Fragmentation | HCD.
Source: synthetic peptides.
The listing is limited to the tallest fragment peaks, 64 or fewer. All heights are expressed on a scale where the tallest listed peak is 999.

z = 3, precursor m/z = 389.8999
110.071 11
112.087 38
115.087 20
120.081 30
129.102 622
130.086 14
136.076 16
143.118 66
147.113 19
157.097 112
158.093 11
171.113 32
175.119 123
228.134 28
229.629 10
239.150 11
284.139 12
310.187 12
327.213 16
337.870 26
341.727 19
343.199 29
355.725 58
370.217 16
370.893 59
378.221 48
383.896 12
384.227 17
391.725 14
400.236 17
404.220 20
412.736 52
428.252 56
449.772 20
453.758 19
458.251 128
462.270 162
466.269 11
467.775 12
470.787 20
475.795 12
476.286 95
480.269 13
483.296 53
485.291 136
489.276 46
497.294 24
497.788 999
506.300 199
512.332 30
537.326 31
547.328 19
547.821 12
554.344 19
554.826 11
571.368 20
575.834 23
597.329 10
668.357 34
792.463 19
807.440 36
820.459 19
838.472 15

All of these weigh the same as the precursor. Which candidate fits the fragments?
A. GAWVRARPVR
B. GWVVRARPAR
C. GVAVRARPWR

Answer C: GVAVRARPWR. The counts of b and y ions that match are 2 for A, 2 for B and 12 for C.

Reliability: very high, 98%
Interpreted peaks: y8-NH3^2 at 497.788, a2 at 129.102, y8^2 at 506.300, y7-NH3^2 at 462.270, y3 at 458.251, y1 at 175.119, b2 at 157.097, internal VA-CO at 143.118, y9^3 at 370.893, b7^2 at 355.725, b5 at 483.296, y6-NH3^2 at 412.736, imm(R-NH3) at 112.087, y5-NH3 at 668.357, internal VA at 171.113, y5^2 at 343.199, b3 at 228.134, y8^3 at 337.870, b9^2 at 497.294, y7^2 at 470.787, y9-NH3^2 at 547.328, b6 at 554.344, precursor-NH3^3 at 384.227, internal AVR at 327.213, precursor-H2O^3 at 383.896, internal PW at 284.139, y1-NH3 at 158.093, b5-NH3 at 466.269, y3^2 at 229.629, y4-NH3 at 597.329